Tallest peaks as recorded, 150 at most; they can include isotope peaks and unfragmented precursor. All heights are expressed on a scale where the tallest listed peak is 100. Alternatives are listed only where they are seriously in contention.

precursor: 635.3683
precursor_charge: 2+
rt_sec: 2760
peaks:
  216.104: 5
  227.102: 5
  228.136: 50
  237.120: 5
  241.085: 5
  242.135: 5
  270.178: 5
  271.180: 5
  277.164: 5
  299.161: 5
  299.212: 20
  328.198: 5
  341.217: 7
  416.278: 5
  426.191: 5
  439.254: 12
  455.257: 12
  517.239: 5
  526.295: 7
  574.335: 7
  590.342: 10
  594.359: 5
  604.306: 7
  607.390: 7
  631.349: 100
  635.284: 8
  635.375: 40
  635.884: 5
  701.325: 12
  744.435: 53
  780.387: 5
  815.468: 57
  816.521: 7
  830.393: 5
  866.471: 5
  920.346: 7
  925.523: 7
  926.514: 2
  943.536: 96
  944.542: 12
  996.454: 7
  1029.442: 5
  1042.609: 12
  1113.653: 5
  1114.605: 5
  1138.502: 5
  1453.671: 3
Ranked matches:
1) VGAVQALGGTGALR (almost certain, 99%)
Mods: none; Chemical formula: C54H96N18O17; Explained intensity: 63%; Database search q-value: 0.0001; Neutral mass: 1268.722 Da
Identified fragments: b3 = 228.136, y2-NH3 = 271.180, b5 = 455.257, b6 = 526.295, y6 = 574.335, y7 = 631.349, y8 = 744.435, y9 = 815.468, y10-H2O = 925.523, y10-NH3 = 926.514, y10 = 943.536, y10 isotope = 944.542, y11 = 1042.609, y12 = 1113.653

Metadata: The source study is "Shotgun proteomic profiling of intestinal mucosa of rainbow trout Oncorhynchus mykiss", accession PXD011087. Origin (species): Oncorhynchus mykiss. Rainbow trout were bath-exposed to Yersinia ruckeri biotype 1 (CSF007-82) or biotype 2 (A7959-11), or mock-exposed to sterile broth, and the posterior intestinal mucosa was sampled to profile proteome changes. Pools of three fish form three biological replicates per group; these runs are the information-dependent acquisition runs at 3 days post exposure. Recorded for this sample: material: posterior intestinal mucosa; treatment: Yersinia ruckeri biotype 1 (CSF007-82) bath exposure; time: 3 days post exposure; extract: FASP tryptic digest. The proteins were cleaved with trypsin. MS/MS acquired on TripleTOF 5600.